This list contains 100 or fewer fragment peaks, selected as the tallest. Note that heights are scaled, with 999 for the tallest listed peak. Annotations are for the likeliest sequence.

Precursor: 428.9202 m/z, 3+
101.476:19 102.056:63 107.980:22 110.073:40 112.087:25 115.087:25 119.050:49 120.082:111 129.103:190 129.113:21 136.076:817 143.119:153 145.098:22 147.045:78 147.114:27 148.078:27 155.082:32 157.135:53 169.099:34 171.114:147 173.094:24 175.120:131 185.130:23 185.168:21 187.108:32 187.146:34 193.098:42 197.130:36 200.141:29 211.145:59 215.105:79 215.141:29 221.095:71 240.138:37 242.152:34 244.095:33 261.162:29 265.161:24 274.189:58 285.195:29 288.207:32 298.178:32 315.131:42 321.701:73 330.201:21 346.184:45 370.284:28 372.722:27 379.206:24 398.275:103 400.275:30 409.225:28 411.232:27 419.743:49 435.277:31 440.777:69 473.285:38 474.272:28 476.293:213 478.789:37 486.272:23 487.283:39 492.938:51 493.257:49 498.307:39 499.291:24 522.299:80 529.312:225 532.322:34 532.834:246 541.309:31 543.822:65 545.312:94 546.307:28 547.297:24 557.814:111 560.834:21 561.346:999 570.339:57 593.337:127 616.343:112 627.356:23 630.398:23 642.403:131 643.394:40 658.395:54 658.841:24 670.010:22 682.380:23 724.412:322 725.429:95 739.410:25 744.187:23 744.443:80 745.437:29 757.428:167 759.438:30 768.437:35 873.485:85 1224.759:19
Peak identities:
102.056: imm E
112.087: imm R-NH3
129.113: imm R
143.119: a2
171.114: b2
175.120: y1
242.152: b3
274.189: y2
372.722: y7^2
474.272: y4
522.299: y10^2
541.309: b6
545.312: y5
547.297: b12-NH3^2
557.814: y11^2
593.337: y12^2
616.343: y6
744.443: y7
873.485: y8
First choice: VAAGIEKAAAEVR (0.90)
PTMs: none; Monoisotopic mass: 1283.7197 Da; Error: +14.8 ppm; Explained intensity: 19%; From protein: Arginine biosynthesis bifunctional protein ArgJ (argJ, A0A8S0XAR5); Location: 154-166; Taxon: Acididesulfobacillus acetoxydans; Neutral mass: 1283.739 Da; Residues whose order the peaks leave open: G4-I5, A10-E11

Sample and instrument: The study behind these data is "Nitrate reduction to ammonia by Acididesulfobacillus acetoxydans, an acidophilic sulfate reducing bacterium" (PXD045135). The analysed material came from Acididesulfobacillus acetoxydans. Recorded for this sample: strain: DSM 29876; material: cells; medium: anoxic basal medium with glycerol and yeast extract; time: mid-exponential phase; treatment: sulfate as electron acceptor (20 mM sulfate). Proteins were subjected to digestion with trypsin. The fragmentation method was HCD, and the measurements were made on Orbitrap Exploris 480.